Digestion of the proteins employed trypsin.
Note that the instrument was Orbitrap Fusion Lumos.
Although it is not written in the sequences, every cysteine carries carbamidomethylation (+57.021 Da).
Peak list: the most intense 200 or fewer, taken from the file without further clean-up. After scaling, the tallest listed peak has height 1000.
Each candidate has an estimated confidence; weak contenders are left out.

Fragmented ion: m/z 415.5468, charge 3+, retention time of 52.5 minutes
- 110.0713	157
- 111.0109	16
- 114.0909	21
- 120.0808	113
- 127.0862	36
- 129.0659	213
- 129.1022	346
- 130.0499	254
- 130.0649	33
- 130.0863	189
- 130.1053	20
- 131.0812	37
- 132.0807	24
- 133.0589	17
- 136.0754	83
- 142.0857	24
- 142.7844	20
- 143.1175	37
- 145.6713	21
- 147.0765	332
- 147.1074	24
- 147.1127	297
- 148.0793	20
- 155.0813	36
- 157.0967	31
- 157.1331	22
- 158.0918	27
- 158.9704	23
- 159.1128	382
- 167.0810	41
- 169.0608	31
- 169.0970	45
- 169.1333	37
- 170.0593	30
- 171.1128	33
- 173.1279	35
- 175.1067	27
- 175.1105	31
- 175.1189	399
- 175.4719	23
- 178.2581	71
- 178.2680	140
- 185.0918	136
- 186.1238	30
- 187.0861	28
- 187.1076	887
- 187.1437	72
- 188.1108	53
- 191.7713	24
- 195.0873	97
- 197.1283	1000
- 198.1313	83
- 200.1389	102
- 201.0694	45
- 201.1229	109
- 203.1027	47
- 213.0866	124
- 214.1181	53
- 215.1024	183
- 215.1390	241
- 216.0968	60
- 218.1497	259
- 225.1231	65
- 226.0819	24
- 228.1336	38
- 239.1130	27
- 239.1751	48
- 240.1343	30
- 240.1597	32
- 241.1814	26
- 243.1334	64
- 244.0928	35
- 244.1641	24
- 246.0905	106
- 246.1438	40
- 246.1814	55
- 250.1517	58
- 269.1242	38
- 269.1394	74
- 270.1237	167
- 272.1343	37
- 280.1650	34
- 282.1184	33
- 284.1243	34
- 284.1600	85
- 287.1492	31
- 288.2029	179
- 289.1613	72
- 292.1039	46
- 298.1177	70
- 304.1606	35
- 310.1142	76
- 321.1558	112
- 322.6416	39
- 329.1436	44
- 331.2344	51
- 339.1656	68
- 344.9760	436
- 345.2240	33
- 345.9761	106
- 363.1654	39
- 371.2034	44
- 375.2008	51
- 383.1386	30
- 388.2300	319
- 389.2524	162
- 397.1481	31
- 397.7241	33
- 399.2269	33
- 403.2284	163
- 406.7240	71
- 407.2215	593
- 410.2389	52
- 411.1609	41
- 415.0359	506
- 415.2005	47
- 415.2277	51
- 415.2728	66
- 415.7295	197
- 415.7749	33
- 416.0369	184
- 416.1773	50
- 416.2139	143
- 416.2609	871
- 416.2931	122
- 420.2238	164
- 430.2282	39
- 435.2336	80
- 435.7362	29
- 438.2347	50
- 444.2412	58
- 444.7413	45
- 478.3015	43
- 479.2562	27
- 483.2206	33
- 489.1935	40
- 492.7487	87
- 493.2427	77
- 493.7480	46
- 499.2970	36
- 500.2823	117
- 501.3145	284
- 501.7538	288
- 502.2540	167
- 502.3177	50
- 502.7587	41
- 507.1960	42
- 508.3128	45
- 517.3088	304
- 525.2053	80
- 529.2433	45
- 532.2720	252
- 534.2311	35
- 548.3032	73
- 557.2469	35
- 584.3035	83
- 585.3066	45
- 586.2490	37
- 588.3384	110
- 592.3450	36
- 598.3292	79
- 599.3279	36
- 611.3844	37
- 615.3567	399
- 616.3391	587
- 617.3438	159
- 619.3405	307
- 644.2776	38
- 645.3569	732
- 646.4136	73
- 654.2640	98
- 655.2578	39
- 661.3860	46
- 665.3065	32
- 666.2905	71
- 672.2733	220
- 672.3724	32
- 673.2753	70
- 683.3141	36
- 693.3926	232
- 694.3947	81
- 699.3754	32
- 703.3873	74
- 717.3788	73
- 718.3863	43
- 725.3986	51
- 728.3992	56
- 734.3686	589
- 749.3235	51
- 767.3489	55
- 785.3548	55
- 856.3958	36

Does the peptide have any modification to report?
None to report.

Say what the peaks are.
129.1022 -> y1-H2O, 147.1127 -> y1, 501.7538 -> y9²⁺, 218.1497 -> y2, 215.1390 -> a2, 693.3926 -> y6, 130.0863 -> y1-NH3, 502.2540 -> y9²⁺ iso1, 110.0713 -> imm(H), 120.0808 -> imm(F), 201.1229 -> y2-NH3, 200.1389 -> y2-H2O, 492.7487 -> y9-H2O²⁺, 694.3947 -> y6 iso1, 435.2336 -> y8-H2O²⁺, 493.2427 -> y9-NH3²⁺, 406.7240 -> y7-H2O²⁺, 225.1231 -> b2-H2O, 243.1334 -> b2, 444.2412 -> y8²⁺, 749.3235 -> b7-H2O, 331.2344 -> y3, 493.7480 -> y9-NH3²⁺ iso1, 444.7413 -> y8²⁺ iso1, 478.3015 -> y4, 502.7587 -> y9²⁺ iso2, 592.3450 -> y5, 534.2311 -> b5-H2O, 435.7362 -> y8-H2O²⁺ iso1

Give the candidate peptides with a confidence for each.
1) EIDGHTNFIAK - very strong, 99%

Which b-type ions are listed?
b2.